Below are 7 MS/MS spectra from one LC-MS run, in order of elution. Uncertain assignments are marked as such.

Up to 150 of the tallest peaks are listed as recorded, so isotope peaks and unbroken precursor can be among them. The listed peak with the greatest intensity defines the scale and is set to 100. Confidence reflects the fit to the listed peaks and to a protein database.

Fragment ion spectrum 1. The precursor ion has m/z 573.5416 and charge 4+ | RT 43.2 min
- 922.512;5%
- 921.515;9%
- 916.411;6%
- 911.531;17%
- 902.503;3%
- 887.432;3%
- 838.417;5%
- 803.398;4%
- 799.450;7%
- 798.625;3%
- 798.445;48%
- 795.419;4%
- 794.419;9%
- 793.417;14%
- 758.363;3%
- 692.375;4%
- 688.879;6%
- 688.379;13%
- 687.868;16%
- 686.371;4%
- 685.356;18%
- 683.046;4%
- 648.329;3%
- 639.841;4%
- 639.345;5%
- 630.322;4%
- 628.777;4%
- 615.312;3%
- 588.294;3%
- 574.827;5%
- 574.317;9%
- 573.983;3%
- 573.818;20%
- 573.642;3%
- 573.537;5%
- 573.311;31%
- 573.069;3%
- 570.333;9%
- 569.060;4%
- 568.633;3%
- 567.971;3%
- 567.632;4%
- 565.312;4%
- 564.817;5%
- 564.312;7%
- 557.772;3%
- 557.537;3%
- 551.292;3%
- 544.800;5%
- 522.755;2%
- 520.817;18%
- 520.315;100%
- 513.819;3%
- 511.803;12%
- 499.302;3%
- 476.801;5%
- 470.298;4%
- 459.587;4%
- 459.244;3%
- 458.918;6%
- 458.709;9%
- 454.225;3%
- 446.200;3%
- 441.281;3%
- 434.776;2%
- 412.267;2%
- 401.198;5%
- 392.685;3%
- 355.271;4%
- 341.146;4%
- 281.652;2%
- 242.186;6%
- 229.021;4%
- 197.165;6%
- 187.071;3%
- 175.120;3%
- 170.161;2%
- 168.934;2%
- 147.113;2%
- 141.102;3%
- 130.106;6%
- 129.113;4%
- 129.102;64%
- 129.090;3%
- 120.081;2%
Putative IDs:
1. KRDSQADDPENIKTQELFR selected as M+1 - very strong
What each peak is: 175.120 -> y1, 564.312 -> y4, 692.375 -> y5, 793.417 -> y6, 921.515 -> y7, 639.345 -> y10^2, 687.868 -> y11^2, 458.918 -> y11^3, 838.417 -> y14^2, 615.312 -> b5, 686.371 -> b6, 401.198 -> b7^2, 916.411 -> b8, 458.709 -> b8^2, 628.777 -> b11^2, 392.685 -> b7-17^2, 341.146 -> PEN internal, 120.081 -> imm(F), 129.113 -> imm(R), 565.312 -> y4 isotope, 639.841 -> y10^2 isotope, 794.419 -> y6 isotope, 795.419 -> y6 2nd isotope, 922.512 -> y7 isotope

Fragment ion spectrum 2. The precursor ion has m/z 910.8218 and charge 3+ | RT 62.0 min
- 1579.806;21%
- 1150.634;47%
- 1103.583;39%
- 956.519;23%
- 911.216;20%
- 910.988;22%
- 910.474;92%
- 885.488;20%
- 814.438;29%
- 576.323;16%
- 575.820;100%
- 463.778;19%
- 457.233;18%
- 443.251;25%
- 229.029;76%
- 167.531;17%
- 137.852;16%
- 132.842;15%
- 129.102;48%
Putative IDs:
1. KISPSGPGGPGPAPGPGPAPPAPPAPPPRGP selected as M+1 - weak
What each peak is: 885.488 -> y9, 443.251 -> y9^2, 956.519 -> y10, 1150.634 -> y12, 575.820 -> y12^2, 1103.583 -> b13, 1579.806 -> b19, 576.323 -> y12^2 isotope

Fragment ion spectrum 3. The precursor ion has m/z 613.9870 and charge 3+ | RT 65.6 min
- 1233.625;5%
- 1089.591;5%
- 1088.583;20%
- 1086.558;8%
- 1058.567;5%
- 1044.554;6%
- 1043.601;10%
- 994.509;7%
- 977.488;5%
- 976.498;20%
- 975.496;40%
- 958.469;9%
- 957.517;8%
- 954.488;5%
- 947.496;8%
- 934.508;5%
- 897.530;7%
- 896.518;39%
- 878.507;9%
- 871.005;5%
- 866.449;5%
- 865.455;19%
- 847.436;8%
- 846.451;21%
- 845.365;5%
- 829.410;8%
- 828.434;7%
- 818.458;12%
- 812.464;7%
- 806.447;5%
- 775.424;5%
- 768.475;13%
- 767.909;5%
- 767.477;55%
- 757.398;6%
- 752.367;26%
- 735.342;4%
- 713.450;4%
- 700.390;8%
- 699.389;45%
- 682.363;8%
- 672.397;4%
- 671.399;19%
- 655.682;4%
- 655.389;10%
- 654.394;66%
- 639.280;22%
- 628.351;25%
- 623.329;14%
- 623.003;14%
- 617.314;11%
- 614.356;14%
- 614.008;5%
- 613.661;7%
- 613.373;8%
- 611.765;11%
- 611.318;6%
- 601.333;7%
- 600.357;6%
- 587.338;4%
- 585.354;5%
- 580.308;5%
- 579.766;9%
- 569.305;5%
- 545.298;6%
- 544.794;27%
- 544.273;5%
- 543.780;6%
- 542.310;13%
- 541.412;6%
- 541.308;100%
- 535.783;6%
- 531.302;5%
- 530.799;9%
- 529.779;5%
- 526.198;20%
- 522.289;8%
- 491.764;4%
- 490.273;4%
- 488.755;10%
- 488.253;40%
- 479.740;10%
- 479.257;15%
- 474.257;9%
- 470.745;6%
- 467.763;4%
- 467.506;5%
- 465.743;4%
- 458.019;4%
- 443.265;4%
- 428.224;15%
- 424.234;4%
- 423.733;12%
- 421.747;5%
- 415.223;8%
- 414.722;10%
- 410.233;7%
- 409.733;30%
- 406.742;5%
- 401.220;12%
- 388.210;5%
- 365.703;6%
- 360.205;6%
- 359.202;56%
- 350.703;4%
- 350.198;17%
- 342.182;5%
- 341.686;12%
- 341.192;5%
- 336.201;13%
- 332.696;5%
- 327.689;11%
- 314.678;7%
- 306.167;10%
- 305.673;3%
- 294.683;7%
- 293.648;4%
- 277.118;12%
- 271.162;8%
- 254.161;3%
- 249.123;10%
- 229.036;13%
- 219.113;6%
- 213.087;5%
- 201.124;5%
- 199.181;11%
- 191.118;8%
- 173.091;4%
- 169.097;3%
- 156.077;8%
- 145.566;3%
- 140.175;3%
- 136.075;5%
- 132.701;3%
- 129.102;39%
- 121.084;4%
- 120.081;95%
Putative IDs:
1. KRASGQAFELILS[+79.9663]PRS - strong
What each peak is: 359.202 -> y3, 526.198 -> y4, 639.280 -> y5, 752.367 -> y6, 865.455 -> y7, 994.509 -> y8, 443.265 -> b4, 628.351 -> b6, 314.678 -> b6^2, 699.389 -> b7, 350.198 -> b7^2, 846.451 -> b8, 423.733 -> b8^2, 975.496 -> b9, 488.253 -> b9^2, 1088.583 -> b10, 544.794 -> b10^2, 601.333 -> b11^2, 341.192 -> y3-18, 342.182 -> y3-17, 428.224 -> y4-98, 541.308 -> y5-98, 271.162 -> y5-98^2, 654.394 -> y6-98, 735.342 -> y6-17, 767.477 -> y7-98, 847.436 -> y7-18, 896.518 -> y8-98, 1043.601 -> y9-98, 522.289 -> y9-98^2, 611.318 -> b6-17, 305.673 -> b6-18^2, 306.167 -> b6-17^2, 682.363 -> b7-17, 341.686 -> b7-17^2, 828.434 -> b8-18, 414.722 -> b8-18^2, 958.469 -> b9-17, 479.257 -> b9-18^2, 479.740 -> b9-17^2, 535.783 -> b10-18^2, 600.357 -> a6, 818.458 -> a8, 947.496 -> a9, 191.118 -> AF-28 internal, 219.113 -> AF internal, 249.123 -> FE-28 internal, 254.161 -> PR internal, 277.118 -> FE internal, 120.081 -> imm(F), 121.084 -> imm(F) isotope, 350.703 -> b7^2 isotope, 360.205 -> y3 isotope, 415.223 -> b8-18^2 isotope, 424.234 -> b8^2 isotope, 488.755 -> b9^2 isotope, 542.310 -> y5-98 isotope, 545.298 -> b10^2 isotope, 700.390 -> b7 isotope, 768.475 -> y7-98 isotope, 976.498 -> b9 isotope, 1089.591 -> b10 isotope

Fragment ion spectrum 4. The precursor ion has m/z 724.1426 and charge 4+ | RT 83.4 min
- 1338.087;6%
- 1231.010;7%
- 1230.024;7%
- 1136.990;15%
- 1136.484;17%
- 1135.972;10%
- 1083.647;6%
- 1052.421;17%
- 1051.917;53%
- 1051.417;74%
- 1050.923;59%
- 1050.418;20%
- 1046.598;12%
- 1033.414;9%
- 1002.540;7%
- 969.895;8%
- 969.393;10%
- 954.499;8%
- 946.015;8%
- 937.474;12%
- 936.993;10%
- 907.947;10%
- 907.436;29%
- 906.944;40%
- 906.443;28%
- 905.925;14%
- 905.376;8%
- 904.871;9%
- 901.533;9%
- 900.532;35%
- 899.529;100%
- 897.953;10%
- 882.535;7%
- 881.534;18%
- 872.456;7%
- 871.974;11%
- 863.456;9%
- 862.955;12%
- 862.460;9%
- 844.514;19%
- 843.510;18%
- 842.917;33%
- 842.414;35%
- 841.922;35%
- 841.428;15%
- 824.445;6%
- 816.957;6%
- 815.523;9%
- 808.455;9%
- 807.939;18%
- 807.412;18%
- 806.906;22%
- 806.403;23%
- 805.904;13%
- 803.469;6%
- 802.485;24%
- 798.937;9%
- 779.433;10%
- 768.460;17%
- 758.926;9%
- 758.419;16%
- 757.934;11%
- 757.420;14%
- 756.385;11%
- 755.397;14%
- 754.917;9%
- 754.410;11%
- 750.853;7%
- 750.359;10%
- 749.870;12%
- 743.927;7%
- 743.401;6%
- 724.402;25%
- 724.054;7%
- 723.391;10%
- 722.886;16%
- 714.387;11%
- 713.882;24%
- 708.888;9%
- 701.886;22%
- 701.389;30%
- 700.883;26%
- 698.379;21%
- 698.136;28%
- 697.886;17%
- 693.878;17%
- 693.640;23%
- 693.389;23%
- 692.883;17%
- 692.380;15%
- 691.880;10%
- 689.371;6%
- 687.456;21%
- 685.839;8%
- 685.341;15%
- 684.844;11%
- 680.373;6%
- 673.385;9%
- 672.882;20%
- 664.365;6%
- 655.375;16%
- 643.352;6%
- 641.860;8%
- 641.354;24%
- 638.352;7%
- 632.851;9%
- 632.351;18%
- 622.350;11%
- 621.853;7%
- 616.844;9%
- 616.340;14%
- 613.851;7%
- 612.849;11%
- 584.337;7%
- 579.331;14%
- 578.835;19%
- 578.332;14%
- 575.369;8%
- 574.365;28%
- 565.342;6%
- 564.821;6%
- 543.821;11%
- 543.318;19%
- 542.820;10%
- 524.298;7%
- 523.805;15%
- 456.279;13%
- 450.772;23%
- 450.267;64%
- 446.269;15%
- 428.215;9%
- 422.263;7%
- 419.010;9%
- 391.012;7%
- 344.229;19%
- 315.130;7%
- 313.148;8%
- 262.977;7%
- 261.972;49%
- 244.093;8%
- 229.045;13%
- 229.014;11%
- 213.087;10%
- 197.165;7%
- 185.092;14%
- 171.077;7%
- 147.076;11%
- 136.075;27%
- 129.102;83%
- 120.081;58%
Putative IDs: none found

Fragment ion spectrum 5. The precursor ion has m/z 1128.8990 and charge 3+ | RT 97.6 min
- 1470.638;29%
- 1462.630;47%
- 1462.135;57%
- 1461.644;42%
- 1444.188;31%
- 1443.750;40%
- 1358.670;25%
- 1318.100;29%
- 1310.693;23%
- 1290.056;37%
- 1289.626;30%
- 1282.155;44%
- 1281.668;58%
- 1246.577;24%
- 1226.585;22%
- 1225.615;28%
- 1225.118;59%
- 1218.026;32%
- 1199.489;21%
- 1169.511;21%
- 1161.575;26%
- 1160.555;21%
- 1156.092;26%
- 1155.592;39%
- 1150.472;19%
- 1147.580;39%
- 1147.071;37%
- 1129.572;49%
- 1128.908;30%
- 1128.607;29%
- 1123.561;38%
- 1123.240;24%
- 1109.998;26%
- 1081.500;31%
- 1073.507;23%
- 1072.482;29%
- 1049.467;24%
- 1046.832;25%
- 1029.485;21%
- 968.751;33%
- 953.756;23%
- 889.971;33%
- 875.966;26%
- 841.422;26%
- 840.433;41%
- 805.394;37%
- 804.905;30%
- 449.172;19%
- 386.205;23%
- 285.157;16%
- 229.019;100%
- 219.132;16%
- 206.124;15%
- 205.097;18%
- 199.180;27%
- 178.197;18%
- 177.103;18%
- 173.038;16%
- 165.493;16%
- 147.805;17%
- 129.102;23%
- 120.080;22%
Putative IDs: no peptide assigned

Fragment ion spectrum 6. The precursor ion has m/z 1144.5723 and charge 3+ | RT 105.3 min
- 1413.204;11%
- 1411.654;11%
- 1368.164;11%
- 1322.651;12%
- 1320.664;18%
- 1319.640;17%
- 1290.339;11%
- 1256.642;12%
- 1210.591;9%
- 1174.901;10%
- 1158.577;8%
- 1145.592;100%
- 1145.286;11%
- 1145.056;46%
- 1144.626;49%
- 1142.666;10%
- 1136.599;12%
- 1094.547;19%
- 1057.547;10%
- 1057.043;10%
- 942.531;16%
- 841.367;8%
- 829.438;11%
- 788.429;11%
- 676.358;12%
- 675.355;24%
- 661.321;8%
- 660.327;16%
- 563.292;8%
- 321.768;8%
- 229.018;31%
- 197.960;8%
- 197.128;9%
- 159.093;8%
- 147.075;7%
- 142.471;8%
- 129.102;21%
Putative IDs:
1. KLSEEELKQLENVLDDLDPESAM[+15.9949]LPAGFRQ selected as M+1 - weak
What each peak is: 147.075 -> y1, 675.355 -> y6, 788.429 -> y7, 1319.640 -> y12, 660.327 -> y12^2, 829.438 -> b7, 676.358 -> y6 isotope

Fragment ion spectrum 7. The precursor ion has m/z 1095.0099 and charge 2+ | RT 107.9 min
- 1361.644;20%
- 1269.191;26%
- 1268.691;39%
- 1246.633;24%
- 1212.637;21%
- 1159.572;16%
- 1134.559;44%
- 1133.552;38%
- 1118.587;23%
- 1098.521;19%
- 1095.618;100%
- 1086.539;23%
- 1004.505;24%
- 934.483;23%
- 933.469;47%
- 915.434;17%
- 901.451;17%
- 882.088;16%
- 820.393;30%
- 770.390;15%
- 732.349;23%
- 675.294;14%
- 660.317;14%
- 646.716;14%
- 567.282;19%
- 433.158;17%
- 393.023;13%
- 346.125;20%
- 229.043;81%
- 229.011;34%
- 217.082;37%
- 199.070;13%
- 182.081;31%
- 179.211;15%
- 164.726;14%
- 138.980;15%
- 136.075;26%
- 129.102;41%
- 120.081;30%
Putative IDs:
1. KTAFD[+57.0215]EAIAELDTLSEESY - very weak
2. KTAFDE[+57.0215]AIAELDTLSEESY - very weak
What each peak is (top candidate): 182.081 -> y1, 820.393 -> b7, 933.469 -> b8, 1004.505 -> b9, 1133.552 -> b10, 567.282 -> b10^2, 1246.633 -> b11, 1361.644 -> b12, 346.125 -> SEE internal, 433.158 -> SEES internal, 120.081 -> imm(F), 136.075 -> imm(Y), 1134.559 -> b10 isotope

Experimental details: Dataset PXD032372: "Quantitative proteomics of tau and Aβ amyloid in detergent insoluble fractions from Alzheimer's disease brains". The sample was sourced from Homo sapiens. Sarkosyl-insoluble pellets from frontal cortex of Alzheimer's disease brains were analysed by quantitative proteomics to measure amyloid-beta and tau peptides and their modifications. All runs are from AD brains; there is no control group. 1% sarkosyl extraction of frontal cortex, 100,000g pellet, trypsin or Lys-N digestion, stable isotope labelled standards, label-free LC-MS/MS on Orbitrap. Recorded for this sample: material: frontal cortex; clinical group: Alzheimer's disease. The digesting enzyme was Lys-N. Data were collected with HCD fragmentation on Orbitrap Eclipse.